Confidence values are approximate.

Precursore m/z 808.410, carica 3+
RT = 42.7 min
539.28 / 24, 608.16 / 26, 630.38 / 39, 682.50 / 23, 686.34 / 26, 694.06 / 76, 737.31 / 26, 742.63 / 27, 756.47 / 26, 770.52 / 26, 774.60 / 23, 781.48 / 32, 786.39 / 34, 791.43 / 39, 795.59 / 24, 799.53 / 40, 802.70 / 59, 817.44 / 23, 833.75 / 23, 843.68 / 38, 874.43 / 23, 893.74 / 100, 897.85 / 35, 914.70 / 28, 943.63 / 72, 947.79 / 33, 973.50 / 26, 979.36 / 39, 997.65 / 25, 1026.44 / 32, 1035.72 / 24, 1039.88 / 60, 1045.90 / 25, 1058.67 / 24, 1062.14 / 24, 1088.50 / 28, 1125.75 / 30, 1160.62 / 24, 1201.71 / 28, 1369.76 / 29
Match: GGTEH(cam)VVDEVERAIEDSLGVVR
Match confidence: 75%
Other candidates: (cam)-GGTEHVVDEVERAIEDSLGVVR (10%); another sequence or form (15%)
Localization is not certain.
Neutral mass: 2422.208 Da
Labelled peaks, assuming the first: 539.28 = b5+; 608.16 = y11++; 630.38 = y6+; 694.06 = y18+++; 737.31 = b7+; 770.52 = y20+++; 786.39 = y14++; 802.70 = parent-H2O+++; 843.68 = y15++; 874.43 = y8+; 893.74 = y16++; 897.85 = b16++; 997.65 = b18++; 1026.44 = b19++; 1039.88 = y18++; 1058.67 = y10+

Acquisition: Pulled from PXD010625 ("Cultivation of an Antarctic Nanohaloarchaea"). Enzymatic digestion was performed using trypsin. The spectra were recorded on Orbitrap Fusion Lumos. Fragments were measured at unit resolution, so match them within 0.5 m/z.